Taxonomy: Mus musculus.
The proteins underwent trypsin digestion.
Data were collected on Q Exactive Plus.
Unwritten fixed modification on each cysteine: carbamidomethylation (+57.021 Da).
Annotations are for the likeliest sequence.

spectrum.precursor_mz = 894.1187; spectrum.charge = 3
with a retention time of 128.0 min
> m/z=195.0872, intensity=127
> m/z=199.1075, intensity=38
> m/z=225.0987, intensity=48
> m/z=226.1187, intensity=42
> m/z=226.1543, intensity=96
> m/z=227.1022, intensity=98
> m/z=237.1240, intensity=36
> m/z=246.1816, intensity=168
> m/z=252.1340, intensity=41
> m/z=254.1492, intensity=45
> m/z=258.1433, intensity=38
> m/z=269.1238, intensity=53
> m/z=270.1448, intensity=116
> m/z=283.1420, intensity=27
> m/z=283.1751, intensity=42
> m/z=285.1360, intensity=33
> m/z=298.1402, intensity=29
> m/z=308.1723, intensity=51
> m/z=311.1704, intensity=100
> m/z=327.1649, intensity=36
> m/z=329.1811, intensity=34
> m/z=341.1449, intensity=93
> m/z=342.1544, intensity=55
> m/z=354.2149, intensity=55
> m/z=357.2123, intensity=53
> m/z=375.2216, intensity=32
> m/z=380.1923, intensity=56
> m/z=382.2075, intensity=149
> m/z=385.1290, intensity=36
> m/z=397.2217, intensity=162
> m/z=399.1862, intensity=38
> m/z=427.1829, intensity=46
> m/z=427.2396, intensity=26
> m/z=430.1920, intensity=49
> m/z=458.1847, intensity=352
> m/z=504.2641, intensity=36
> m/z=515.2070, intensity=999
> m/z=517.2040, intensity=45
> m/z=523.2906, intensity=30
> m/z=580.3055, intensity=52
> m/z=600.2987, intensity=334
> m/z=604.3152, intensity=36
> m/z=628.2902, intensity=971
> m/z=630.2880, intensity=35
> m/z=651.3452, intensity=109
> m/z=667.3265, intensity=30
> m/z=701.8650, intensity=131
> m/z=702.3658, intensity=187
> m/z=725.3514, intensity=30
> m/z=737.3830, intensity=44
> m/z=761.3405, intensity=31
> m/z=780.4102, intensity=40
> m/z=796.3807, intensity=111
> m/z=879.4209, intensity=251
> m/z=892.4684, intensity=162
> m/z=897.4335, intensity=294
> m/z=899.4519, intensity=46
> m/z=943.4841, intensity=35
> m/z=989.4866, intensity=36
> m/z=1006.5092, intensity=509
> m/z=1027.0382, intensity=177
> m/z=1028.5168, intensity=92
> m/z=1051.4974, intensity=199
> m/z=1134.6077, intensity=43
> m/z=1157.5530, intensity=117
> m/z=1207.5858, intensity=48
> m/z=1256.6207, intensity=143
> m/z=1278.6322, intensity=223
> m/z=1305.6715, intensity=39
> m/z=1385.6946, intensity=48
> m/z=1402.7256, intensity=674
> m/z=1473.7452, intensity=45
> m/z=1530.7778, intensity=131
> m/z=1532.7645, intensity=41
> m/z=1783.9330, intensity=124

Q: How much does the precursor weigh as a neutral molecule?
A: 2679.334 Da, obtained as 3 × (m/z − 1.00728).

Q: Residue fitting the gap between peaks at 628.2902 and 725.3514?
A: They sit 97.0612 apart, and that matches proline (P) (residue mass 97.0528).

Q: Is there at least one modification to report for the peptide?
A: Yes. To report: acetylation on the N-terminus.

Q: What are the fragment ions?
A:
y2 +VK: 246.1816
y3 +E: 375.2216
y4 +E: 504.2641
y5 +Y: 667.3265
y6 +L: 780.4102
y8 +PE: 1006.5092
y9 +K: 1134.6077
y11 +GN: 1305.6715
y12 +P: 1402.7256
y12^2: 701.8650
y13 +A: 1473.7452
y13^2: 737.3830
y14 +G: 1530.7778
y17 +PGV: 1783.9330
y17^2: 892.4684
y20^2 +PAT: 1027.0382
b3 +(ac)-MFH: 458.1847
b4 +G: 515.2070
b5 +I: 628.2902
b6 +P: 725.3514
b7 +A: 796.3807
b8 +T: 897.4335
b10 +PG: 1051.4974
b12 +VG: 1207.5858
b13 +A: 1278.6322
y3-H2O: 357.2123
y8-NH3: 989.4866
y12-NH3: 1385.6946
b8-H2O: 879.4209
a3: 430.1920
a5: 600.2987
int HG: 195.0872
int TP: 199.1075
int GAP: 226.1187
int KP: 226.1543
int PE: 227.1022
int PAT-H2O: 252.1340
int PGV: 254.1492
int PGN: 269.1238
int PAT: 270.1448
int GAPG: 283.1420
int FH: 285.1360
int HGI: 308.1723
int PGVG: 311.1704
int ATPG: 327.1649
int FHG: 342.1544
int PGVGA: 382.2075
int PGNK: 397.2217
int PATPGV: 523.2906
int PELYEE: 761.3405
y12^2+i: 702.3658

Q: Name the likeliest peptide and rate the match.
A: (ac)-MFHGIPATPGVGAPGNKPELYEEVK
ID confidence: confident

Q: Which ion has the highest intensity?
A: That's b4 at m/z 515.2070, in other words the first 4 residues (MFHG), charge 1+.

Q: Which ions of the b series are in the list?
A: b3, b4, b5, b6, b7, b8, b10, b12 and b13.

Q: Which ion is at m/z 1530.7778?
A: The peak at m/z 1530.7778 is y14: the last 14 residues (GAPGNKPELYEEVK), charge 1+.